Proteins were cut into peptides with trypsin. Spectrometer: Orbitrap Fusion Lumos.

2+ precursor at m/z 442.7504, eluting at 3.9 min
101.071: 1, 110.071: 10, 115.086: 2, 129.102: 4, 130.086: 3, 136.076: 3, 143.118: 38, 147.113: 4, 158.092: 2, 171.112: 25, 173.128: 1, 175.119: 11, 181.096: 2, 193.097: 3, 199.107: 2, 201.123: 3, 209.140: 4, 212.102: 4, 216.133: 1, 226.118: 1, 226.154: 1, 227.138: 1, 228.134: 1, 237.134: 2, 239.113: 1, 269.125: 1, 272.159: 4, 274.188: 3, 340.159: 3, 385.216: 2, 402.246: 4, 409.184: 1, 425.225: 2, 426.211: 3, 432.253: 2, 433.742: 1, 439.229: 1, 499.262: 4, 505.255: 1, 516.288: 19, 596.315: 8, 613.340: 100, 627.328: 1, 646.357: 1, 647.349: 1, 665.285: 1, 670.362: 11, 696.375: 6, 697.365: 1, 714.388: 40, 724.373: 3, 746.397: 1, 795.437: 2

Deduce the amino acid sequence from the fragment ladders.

The precursor at m/z 442.7504 with charge 2+ has a neutral mass of 883.486 Da.

Series: y; read from: C-terminus; start: water plus a proton (19.018):
y1 175.119: +156.101 = R
y2 274.188: +99.069 = V
y3 402.246: +128.058 = Q
y4 516.288: +114.042 = N
y5 613.340: +97.052 = P
y6 714.388: +101.048 = T
The whole peptide (MH+) lies 170.11 above the last y ion, matching tentatively A + V, or G + L/I, order unknown

b series from the N-terminal end, starting value H+ (1.007):
b2 171.112: +170.105 = tentatively A + V, or G + L/I, order unknown
b3 272.159: +101.047 = T

Together the steps give {170.105}TPNQVR, with each open stretch written as its mass.

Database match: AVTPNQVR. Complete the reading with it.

AV accounts for the 170.105 gap (calc. 170.106).
Peptide mass: 883.488 Da (calculated).

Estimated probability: 0.99
Annotation: {"175.12": "y1", "274.19": "y2", "402.25": "y3", "516.29": "y4", "613.34": "y5", "714.39": "y6", "171.11": "b2", "272.16": "b3", "158.09": "y1-NH3", "385.22": "y3-NH3", "499.26": "y4-NH3", "596.32": "y5-NH3", "696.38": "y6-H2O", "697.37": "y6-NH3", "143.12": "a2", "433.74": "parent-H2O²⁺", "173.13": "VT-CO internal", "181.10": "TP-H2O internal", "199.11": "TP internal", "201.12": "VT internal", "212.10": "PN internal", "228.13": "QV internal", "340.16": "PNQ internal", "439.23": "PNQV internal", "101.07": "immonium Q"}